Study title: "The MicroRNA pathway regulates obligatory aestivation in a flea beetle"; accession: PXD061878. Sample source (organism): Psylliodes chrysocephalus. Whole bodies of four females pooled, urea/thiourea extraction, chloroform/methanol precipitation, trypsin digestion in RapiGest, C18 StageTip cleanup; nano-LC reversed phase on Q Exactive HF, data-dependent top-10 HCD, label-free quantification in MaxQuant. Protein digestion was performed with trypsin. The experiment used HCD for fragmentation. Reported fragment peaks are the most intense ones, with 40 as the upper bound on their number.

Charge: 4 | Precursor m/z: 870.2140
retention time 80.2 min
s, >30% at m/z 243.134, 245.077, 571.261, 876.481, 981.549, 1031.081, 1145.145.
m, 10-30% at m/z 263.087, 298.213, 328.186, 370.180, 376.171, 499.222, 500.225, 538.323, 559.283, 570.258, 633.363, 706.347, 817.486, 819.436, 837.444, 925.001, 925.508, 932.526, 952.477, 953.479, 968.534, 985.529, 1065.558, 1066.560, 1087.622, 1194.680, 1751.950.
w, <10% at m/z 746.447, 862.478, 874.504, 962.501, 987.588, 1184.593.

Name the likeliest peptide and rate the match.
LALYTALAGIKPHEC(+57.02)LPIVLDVGTNNQSLLED (very high, 99%)

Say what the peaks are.
y2-18	245.08
b18^2+	981.55
b21^2+	1145.15
b16^2+	876.48
b19^2+	1031.08
internal LE	243.13
y2	263.09
b26^3+	925.51
b6	633.36
y3	376.17
b3	298.21
b22^2+	1194.68
b8	817.49
internal VLD	328.19
internal PIVLD	538.32
b17^2+	925.00
b16	1751.95
b20^2+	1087.62
b10	987.59
b7	746.45
b9	874.50

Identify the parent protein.
Malic enzyme (PSYICH_LOCUS2611, A0A9P0CCI7), residues 209 to 240.

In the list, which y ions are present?
y2 and y3.